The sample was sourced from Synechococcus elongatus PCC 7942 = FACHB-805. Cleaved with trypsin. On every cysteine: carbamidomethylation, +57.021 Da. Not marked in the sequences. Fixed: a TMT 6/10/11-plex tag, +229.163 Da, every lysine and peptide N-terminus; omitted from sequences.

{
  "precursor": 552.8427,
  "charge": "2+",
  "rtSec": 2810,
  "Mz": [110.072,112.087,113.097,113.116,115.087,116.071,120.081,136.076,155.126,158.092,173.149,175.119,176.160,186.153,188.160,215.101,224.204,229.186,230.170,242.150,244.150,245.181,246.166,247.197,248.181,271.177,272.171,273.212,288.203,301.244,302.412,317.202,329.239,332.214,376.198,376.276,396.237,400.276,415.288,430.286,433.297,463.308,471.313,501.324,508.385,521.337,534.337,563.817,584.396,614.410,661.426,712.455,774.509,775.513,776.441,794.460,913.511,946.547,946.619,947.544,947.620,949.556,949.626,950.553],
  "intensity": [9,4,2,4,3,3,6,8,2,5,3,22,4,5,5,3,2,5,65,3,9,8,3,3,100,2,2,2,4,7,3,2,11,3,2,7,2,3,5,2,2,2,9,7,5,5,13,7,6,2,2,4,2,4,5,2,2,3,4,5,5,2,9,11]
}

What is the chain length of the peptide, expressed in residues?
The peptide is 8 residues long.

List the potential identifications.
VAAIQFAR (99%)

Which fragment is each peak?
imm(R-NH3) = 112.087, imm(F) = 120.081, y1-NH3 = 158.092, y1 = 175.119, whole tag = 230.170, a1 = 301.244, b1 = 329.239, y3-NH3 = 376.198, b2 = 400.276, b3 = 471.313, b4 = 584.396, b5 = 712.455, y7 = 776.441

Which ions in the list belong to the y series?
y1 and y7.

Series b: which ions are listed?
b1, b2, b3, b4 and b5.